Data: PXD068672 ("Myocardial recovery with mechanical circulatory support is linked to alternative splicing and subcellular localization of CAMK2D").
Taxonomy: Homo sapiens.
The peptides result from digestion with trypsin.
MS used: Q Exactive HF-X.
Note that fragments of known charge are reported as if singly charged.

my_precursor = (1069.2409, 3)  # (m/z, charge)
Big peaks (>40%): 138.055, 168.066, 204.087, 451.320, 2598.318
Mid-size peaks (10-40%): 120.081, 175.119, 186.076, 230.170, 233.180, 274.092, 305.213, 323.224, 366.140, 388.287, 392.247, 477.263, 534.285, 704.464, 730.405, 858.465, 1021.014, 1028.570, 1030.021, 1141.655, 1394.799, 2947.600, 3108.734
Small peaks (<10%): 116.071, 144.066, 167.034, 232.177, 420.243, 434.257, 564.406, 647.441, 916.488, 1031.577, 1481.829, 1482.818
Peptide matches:
* [TMTpro]-GDGPVQGIINFEQK[TMTpro]ES[Phospho]NGPVK[TMTpro] - 90%
Modified residues: a TMTpro tag on the N-terminus, a TMTpro tag on K14, phosphorylation on S16 and a TMTpro tag on K21; Elemental formula: C120[13C]21H229N30[15N]6O45P; Precursor error: +0.2 ppm; Cleavages seen: 9 of 20; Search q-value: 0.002; Protein match: Superoxide dismutase [Cu-Zn] (SOD1, P00441); Position in protein: 11-31; Neutral mass: 3204.701 Da; Order taken from the database: G1-D2, P4-V5, G7-I8, N10-N17, P19-V20
Fragment annotation: 451.320 y(1), 647.441 y(3), 704.464 y(4), 477.263 b(2), 534.285 b(3), 730.405 b(5), 858.465 b(6), 1028.570 b(8), 1141.655 b(9), 120.081 imm. F, 305.213 cleaved tag